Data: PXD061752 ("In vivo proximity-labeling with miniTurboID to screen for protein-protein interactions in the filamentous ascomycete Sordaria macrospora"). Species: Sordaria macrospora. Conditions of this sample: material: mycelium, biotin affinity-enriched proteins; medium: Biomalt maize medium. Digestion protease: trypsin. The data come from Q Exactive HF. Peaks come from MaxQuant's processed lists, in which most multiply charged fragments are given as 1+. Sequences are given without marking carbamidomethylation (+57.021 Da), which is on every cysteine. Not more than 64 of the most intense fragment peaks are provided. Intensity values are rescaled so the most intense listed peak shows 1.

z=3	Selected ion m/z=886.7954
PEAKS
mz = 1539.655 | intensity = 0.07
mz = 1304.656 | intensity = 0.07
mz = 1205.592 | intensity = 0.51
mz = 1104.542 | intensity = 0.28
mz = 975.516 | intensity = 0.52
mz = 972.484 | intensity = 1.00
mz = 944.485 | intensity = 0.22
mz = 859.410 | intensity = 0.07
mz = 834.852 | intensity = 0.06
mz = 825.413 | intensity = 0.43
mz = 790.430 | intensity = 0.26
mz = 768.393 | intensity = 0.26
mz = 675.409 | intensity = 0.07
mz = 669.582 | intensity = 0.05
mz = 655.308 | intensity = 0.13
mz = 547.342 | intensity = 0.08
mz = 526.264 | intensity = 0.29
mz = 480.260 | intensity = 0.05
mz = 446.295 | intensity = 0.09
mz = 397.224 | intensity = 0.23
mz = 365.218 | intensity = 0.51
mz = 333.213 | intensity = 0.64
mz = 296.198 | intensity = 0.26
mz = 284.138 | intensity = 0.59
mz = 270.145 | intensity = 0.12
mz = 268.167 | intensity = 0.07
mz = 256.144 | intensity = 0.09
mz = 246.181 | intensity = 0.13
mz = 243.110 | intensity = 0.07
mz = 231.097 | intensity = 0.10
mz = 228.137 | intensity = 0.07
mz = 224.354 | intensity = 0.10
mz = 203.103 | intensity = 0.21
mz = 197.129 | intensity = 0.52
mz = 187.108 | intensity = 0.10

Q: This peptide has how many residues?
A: It has 24 residues.

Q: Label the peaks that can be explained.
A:
246.181  y2
333.213  y3
446.295  y4
547.342  y5
675.409  y6
790.430  y7
975.516  y9
1104.542  y10
1205.592  y11
1304.656  y12
284.138  b2
397.224  b3
526.264  b4
655.308  b5
768.393  b6
825.413  b7
972.484  b8
256.144  a2
944.485  a8
187.108  VS internal
197.129  PV internal
203.103  TE-CO internal
231.097  TE internal
296.198  PVV internal

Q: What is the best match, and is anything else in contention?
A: PWIEELGFPVVSVTEGQDQTLSVK
Estimated confidence: 0.99

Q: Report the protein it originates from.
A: Leukotriene A-4 hydrolase homolog (SMACR_09169, A0A8S9A0X3), residues 600 to 623.

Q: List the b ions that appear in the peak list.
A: b2, b3, b4, b5, b6, b7 and b8.

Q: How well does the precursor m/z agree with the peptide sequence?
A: Computed m/z 886.7936, giving +2.1 ppm error.

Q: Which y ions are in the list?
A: y2, y3, y4, y5, y6, y7, y9, y10, y11 and y12.